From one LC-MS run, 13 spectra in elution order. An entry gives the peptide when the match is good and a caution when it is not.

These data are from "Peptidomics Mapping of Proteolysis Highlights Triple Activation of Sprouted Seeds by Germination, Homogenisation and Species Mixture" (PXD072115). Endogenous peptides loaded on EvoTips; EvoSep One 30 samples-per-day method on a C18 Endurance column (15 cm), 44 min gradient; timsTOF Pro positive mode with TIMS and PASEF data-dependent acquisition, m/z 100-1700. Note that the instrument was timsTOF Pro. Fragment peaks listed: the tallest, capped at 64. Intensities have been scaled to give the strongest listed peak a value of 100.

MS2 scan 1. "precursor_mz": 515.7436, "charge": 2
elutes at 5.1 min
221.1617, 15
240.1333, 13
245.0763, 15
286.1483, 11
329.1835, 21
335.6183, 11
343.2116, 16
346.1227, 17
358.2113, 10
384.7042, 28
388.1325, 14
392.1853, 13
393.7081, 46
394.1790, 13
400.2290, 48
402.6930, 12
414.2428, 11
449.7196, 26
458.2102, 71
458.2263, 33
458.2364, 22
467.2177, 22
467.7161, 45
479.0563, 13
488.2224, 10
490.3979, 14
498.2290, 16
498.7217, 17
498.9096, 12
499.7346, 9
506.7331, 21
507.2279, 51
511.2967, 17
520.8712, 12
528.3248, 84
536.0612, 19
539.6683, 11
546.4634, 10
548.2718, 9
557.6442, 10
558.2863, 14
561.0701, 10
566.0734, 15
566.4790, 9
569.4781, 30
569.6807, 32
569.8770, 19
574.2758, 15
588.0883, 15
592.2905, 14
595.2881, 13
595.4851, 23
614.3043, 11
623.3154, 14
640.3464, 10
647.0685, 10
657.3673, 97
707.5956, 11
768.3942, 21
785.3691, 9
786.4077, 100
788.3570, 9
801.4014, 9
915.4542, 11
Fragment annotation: 245.0763 b2+ | 329.1835 y6++ | 346.1227 a3+ | 384.7042 y7-H2O++ | 393.7081 y7++ | 449.7196 y8-NH3++ | 458.2364 y8++ | 506.7331 precursor-H2O++ | 507.2279 precursor-NH3++ | 640.3464 y6-NH3+ | 657.3673 y6+ | 768.3942 y7-H2O+ | 786.4077 y7+ | 915.4542 y8+
Likeliest peptide: DEEPWLGGK
Confidence: possible, 40%

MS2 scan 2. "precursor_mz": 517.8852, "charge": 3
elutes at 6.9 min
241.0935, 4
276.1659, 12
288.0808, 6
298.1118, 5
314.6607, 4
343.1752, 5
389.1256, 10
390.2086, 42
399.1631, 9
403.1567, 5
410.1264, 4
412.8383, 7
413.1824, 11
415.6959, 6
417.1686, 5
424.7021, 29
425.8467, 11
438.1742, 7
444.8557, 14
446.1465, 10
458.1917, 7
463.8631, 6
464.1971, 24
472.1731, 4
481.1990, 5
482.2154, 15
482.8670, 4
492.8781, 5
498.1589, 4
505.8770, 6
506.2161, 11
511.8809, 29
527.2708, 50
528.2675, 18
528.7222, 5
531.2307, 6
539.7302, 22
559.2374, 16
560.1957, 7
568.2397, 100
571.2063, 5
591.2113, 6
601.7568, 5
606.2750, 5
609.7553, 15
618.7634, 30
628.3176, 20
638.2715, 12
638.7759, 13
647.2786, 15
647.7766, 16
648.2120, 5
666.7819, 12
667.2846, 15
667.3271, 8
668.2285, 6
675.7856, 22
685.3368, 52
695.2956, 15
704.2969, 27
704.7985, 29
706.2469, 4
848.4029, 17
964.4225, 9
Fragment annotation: 241.0935 b4-H2O+ | 276.1659 y2+ | 288.0808 internal GDD | 298.1118 b5-H2O+ | 314.6607 y5++ | 343.1752 y6++ | 390.2086 y3+ | 399.1631 b6-H2O+ | 415.6959 y7-H2O++ | 417.1686 b6+ | 424.7021 y7++ | 482.2154 y8++ | 511.8809 precursor-H2O+++ | 527.2708 y4+ | 539.7302 y9++ | 559.2374 y10-H2O++ | 568.2397 y10++ | 571.2063 b8-H2O+ | 609.7553 y11-H2O++ | 618.7634 y11++ | 628.3176 y5+ | 638.2715 y12-H2O++ | 638.7759 y12-H2O++ M+1 | 647.2786 y12++ | 647.7766 y12++ M+1 | 666.7819 y13-H2O++ | 667.2846 y13-H2O++ M+1 | 667.3271 y6-H2O+ | 675.7856 y13++ | 685.3368 y6+ | 695.2956 y14-H2O++ | 704.2969 y14++ | 704.7985 y14++ M+1 | 848.4029 y7+
Likeliest peptide: GSGGGTGDDYGTHNTR
Confidence: confident, 99%
Mods: none; Calculated mass: 1550.6346 Da; Bond coverage: 13 of 15

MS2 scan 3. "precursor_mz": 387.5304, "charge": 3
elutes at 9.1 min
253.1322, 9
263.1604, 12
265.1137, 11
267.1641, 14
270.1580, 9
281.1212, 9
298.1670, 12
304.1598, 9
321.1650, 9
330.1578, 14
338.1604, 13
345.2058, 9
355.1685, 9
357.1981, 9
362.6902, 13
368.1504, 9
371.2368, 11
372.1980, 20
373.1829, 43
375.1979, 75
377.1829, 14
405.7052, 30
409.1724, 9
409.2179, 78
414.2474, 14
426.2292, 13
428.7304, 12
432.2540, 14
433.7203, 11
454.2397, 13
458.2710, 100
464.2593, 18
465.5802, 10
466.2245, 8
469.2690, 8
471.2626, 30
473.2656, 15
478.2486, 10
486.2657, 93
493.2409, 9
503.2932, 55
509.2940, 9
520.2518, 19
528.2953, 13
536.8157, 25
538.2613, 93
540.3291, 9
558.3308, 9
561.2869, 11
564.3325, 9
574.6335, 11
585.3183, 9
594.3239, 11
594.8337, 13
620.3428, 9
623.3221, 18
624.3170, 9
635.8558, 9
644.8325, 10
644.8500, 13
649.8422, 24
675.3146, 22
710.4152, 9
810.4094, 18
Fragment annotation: 338.1604 y5++ | 355.1685 b3-H2O+ | 371.2368 internal RTI | 373.1829 b3+ | 409.2179 y3+ | 458.2710 a4+ | 486.2657 b4+ | 520.2518 y4-H2O+ | 538.2613 y4+ | 623.3221 b5+ | 675.3146 y5+
Likeliest peptide: DRTIHEYAR
Confidence: confident, 99%
Mods: none; Calculated mass: 1159.5734 Da; Bond coverage: 4 of 8

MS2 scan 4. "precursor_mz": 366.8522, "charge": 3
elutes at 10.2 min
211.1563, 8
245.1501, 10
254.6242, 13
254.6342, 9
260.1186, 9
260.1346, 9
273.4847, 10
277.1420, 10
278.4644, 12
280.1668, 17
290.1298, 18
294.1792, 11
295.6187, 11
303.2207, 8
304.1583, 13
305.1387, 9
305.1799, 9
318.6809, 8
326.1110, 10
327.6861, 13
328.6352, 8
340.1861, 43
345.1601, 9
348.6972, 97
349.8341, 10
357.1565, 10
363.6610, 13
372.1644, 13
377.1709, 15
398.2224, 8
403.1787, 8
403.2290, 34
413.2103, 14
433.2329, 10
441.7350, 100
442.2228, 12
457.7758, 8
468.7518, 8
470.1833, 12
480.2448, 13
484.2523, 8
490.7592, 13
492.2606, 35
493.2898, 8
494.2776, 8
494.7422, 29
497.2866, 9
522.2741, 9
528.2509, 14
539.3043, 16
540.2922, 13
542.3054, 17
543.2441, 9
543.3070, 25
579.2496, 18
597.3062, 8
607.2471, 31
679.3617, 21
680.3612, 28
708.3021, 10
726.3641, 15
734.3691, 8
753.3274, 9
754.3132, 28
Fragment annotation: 280.1668 y4++ | 304.1583 y2+ | 340.1861 y5-NH3++ | 348.6972 y5++ | 403.2290 y3+ | 441.7350 y6++ | 480.2448 internal WHR | 492.2606 y7++ | 522.2741 internal HRVE | 542.3054 y4-NH3+ | 679.3617 y5-NH3+
Likeliest peptide: DTWHRVER
Confidence: confident, 99%
Mods: none; Calculated mass: 1097.5366 Da; Bond coverage: 6 of 7

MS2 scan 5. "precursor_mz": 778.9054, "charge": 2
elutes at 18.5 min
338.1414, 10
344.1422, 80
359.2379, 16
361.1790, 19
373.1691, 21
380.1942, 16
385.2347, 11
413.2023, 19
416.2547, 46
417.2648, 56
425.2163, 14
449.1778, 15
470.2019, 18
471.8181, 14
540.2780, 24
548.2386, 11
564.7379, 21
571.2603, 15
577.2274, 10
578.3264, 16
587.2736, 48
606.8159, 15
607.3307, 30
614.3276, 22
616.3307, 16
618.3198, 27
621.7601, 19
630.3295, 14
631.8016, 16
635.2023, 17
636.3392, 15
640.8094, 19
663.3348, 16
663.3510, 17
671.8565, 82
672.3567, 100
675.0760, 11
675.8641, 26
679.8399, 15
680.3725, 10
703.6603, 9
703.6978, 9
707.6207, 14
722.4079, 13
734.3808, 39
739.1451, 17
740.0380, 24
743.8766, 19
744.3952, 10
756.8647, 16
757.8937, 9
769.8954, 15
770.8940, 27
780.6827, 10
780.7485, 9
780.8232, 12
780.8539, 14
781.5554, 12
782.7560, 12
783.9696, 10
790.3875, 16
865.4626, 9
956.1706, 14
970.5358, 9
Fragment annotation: 344.1422 b3+ | 359.2379 y3+ | 373.1691 internal SDGL | 416.2547 y4+ | 587.2736 b5+ | 607.3307 y12++ | 618.3198 y6+ | 663.3510 y13-NH3++ | 671.8565 y13++ | 672.3567 y13++ M+1 | 734.3808 b14++ | 769.8954 precursor-H2O++ | 970.5358 y10+
Likeliest peptide: VDESRPGVVSDGLRA
Confidence: confident, 99%
Mods: none; Calculated mass: 1555.7954 Da; Bond coverage: 7 of 14

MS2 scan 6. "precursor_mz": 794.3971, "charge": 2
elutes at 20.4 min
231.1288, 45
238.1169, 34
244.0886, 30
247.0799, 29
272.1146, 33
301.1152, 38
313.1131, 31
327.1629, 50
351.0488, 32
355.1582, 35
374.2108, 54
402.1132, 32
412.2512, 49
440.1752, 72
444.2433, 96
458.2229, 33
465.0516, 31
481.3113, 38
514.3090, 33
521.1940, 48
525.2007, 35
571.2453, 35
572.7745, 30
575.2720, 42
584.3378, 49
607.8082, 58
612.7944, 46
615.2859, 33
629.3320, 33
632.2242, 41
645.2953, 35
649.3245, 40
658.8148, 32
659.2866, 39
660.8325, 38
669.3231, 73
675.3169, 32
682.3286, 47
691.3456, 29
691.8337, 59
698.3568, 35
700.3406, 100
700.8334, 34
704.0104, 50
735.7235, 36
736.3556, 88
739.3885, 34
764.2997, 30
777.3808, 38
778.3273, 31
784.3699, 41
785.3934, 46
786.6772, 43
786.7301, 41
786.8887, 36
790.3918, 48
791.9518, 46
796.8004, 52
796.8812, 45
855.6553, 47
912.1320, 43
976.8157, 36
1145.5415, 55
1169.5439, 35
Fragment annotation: nothing assigned
Likeliest peptide: no reliable match

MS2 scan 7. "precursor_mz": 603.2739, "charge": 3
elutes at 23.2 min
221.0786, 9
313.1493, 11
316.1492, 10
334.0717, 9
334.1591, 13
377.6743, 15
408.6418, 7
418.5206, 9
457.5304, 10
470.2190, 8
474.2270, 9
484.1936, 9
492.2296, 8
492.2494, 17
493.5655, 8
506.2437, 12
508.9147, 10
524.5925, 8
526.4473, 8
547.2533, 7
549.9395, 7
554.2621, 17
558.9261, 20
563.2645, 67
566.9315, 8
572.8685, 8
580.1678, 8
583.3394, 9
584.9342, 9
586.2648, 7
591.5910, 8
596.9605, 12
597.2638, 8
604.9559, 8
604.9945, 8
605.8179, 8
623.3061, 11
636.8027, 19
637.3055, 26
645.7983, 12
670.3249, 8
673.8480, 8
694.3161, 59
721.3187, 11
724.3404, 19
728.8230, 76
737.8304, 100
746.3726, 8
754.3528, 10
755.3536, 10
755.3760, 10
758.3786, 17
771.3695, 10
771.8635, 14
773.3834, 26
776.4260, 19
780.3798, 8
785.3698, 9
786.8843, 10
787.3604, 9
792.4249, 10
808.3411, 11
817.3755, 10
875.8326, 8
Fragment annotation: 221.0786 y2+ | 316.1492 y3-H2O+ | 334.1591 y3+ | 377.6743 b6++ | 506.2437 b9++ | 554.2621 b10-H2O++ | 563.2645 b10++ | 597.2638 precursor-H2O+++ | 636.8027 b11++ | 637.3055 b11++ M+1 | 694.3161 b12++ | 728.8230 b13-H2O++ | 737.8304 b13++ | 754.3528 b6+ | 785.3698 b14-H2O++
Likeliest peptide: TRETHELGSNFDSLSD
Confidence: probable, 90%
Mods: none; Calculated mass: 1806.8020 Da; Bond coverage: 7 of 15

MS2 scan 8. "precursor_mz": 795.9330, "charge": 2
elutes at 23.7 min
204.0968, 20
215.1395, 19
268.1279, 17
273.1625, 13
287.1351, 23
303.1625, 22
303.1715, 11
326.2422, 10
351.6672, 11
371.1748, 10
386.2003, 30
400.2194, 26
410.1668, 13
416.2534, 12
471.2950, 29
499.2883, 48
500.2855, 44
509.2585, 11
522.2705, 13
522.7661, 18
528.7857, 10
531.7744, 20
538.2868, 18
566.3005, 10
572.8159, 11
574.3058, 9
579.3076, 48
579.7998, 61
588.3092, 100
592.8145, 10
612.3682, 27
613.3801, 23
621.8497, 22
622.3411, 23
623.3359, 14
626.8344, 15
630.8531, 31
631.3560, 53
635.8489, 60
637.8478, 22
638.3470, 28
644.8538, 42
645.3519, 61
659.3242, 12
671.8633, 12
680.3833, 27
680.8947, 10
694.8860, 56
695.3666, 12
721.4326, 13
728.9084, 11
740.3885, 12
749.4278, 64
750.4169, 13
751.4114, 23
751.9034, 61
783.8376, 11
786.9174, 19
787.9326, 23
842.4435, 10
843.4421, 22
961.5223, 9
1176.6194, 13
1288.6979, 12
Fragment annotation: 204.0968 y2+ | 215.1395 b2+ | 287.1351 internal TGQ | 303.1625 y3+ | 386.2003 internal TGQV | 400.2194 b4+ | 416.2534 y4+ | 471.2950 a5+ | 499.2883 b5+ | 528.7857 b11-H2O++ | 538.2868 y11-NH3++ | 579.3076 b12-H2O++ | 579.7998 b12-NH3++ | 588.3092 b12++ | 612.3682 b6+ | 635.8489 b13-H2O++ | 644.8538 b13++ | 645.3519 b13++ M+1 | 721.4326 a7+ | 749.4278 b7+ | 751.4114 b15++ | 786.9174 precursor-H2O++ | 842.4435 y9+ | 1288.6979 b13+
Likeliest peptide: ITGQVLHPNGGTIVNA
Confidence: confident, 99%
Mods: none; Calculated mass: 1589.8526 Da; Bond coverage: 9 of 15

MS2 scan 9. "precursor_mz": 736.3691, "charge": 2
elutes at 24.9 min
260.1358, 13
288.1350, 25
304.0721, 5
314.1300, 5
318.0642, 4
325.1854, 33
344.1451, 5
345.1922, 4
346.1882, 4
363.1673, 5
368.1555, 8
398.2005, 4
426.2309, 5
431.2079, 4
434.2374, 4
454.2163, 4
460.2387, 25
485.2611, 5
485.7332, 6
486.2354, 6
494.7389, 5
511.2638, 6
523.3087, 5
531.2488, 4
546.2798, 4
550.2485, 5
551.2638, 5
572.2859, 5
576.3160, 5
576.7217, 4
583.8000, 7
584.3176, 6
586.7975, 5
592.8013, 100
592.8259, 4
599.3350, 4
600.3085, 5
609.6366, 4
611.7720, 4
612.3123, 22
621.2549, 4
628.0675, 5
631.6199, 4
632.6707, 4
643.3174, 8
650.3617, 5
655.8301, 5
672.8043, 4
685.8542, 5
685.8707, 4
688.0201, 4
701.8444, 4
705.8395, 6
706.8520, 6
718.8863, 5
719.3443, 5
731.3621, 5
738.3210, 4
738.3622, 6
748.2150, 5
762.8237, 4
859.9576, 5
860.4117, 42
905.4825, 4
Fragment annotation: 260.1358 a2+ | 288.1350 b2+ | 325.1854 internal PVQ | 398.2005 internal QPAT | 426.2309 internal TPVQ | 460.2387 y4+ | 485.7332 y9-H2O++ | 486.2354 y9-NH3++ | 494.7389 y9++ | 583.8000 y11-H2O++ | 584.3176 a5+ | 592.8013 y11++ | 612.3123 b5+ | 643.3174 y12++ | 860.4117 y8+
Likeliest peptide: WTPVQPATMPSEK
Confidence: likely, 80%

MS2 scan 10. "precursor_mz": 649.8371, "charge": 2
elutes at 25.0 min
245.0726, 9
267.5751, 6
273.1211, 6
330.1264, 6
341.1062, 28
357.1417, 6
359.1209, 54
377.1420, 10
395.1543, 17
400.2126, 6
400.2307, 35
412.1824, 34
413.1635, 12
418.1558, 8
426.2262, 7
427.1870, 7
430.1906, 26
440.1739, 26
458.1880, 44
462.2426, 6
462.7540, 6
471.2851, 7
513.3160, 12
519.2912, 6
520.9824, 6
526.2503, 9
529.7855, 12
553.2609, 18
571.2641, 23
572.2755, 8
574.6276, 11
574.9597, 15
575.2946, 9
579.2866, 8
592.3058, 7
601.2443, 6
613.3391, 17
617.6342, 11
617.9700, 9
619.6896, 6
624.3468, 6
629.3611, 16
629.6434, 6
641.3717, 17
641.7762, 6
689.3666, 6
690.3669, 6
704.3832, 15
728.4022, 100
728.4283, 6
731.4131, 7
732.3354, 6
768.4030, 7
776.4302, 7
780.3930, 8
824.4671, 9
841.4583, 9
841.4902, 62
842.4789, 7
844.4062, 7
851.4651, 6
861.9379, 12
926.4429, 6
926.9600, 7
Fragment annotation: 245.0726 b2+ | 341.1062 b3-H2O+ | 359.1209 b3+ | 400.2307 y3+ | 430.1906 a4+ | 440.1739 b4-H2O+ | 458.1880 b4+ | 513.3160 y4+ | 519.2912 y9-NH3++ | 553.2609 b5-H2O+ | 571.2641 b5+ | 592.3058 b10++ | 624.3468 y5-NH3+ | 641.3717 y5+ | 728.4022 y6+ | 824.4671 y7-NH3+ | 841.4902 y7+
Likeliest peptide: EDNVISQIQRP
Confidence: confident, 99%
Mods: none; Calculated mass: 1297.6626 Da; Bond coverage: 8 of 10

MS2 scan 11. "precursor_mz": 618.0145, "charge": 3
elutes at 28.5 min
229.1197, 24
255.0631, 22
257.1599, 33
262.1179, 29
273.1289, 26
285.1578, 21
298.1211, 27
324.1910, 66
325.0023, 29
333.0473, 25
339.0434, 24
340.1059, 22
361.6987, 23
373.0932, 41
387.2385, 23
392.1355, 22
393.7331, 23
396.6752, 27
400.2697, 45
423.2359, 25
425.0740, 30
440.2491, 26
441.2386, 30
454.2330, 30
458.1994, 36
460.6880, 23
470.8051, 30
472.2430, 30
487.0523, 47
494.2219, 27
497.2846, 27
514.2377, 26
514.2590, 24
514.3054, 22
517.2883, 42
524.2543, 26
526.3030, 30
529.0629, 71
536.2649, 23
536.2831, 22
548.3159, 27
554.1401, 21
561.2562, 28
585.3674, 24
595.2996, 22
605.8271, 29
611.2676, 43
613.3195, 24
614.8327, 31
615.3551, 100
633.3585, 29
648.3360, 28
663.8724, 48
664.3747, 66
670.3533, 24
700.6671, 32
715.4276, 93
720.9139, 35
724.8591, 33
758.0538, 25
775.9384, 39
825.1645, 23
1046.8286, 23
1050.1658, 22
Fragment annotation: 257.1599 a3+ | 285.1578 b3+ | 400.2697 y3+ | 470.8051 y8++ | 497.2846 y4-NH3+ | 514.3054 y4+ | 526.3030 b5+ | 605.8271 y11-NH3++ | 615.3551 y5+ | 663.8724 y12++ | 664.3747 b7-H2O+ | 775.9384 y14-NH3++
Likeliest peptide: ANVQIVGDDLLVTNPKR
Confidence: probable, 90%
Mods: none; Calculated mass: 1851.0214 Da; Bond coverage: 6 of 16

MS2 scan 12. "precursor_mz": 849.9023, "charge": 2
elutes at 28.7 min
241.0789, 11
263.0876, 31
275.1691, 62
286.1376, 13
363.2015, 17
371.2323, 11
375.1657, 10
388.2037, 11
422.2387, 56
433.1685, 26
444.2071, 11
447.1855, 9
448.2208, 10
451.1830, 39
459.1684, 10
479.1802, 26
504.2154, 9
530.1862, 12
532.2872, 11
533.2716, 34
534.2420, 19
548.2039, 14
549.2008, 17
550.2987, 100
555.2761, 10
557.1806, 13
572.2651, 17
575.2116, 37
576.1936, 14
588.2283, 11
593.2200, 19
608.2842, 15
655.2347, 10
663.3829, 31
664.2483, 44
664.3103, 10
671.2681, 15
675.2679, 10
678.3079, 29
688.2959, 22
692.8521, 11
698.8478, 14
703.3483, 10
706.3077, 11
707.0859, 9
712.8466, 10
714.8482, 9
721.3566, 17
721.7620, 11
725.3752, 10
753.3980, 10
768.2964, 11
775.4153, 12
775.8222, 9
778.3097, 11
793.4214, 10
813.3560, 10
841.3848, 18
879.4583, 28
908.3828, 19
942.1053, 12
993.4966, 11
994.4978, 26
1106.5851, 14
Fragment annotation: 241.0789 b2-H2O+ | 275.1691 y2+ | 422.2387 y3+ | 444.2071 internal LNSE | 448.2208 internal GYNL | 451.1830 a4+ | 479.1802 b4+ | 532.2872 y4-H2O+ | 533.2716 y4-NH3+ | 550.2987 y4+ | 575.2116 b5-H2O+ | 576.1936 b5-NH3+ | 593.2200 b5+ | 663.3829 y5+ | 678.3079 a6+ | 688.2959 b6-H2O+ | 706.3077 b6+ | 841.3848 precursor-NH3++ | 879.4583 y7+ | 993.4966 y8+ | 1106.5851 y9+
Likeliest peptide: EEGYNLNSEIQFKQ
Confidence: confident, 99%
Mods: none; Calculated mass: 1697.7897 Da; Bond coverage: 8 of 13

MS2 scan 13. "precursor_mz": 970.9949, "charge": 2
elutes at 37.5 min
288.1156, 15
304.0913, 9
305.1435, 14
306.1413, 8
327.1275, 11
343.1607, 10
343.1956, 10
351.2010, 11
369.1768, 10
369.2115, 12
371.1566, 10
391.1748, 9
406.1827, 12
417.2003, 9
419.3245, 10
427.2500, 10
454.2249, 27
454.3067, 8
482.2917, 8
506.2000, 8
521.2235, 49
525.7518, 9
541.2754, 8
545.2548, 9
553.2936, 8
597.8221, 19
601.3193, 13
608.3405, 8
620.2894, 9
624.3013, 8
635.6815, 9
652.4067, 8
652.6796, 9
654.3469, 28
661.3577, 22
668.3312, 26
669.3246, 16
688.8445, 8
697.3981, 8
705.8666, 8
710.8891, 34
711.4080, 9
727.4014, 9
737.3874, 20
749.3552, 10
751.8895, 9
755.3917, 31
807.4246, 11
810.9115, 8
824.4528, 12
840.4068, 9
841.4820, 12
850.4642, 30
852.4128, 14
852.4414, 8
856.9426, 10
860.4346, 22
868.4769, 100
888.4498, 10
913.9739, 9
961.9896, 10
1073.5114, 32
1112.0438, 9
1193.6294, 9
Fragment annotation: 288.1156 y3-NH3+ | 305.1435 y3+ | 343.1607 internal QVD | 351.2010 b4-H2O+ | 369.2115 b4+ | 417.2003 internal VDTT | 482.2917 b5+ | 521.2235 y5+ | 553.2936 internal PDLQV | 620.2894 y6+ | 654.3469 b7+ | 727.4014 a8+ | 737.3874 b8-H2O+ | 755.3917 b8+ | 850.4642 b9-H2O+ | 868.4769 b9+ | 961.9896 precursor-H2O++ | 1073.5114 y10+ | 1193.6294 b12+
Likeliest peptide: PGLTIGDTIPDLQVDTTQG
Confidence: confident, 99%
Mods: none; Calculated mass: 1939.9739 Da; Bond coverage: 9 of 18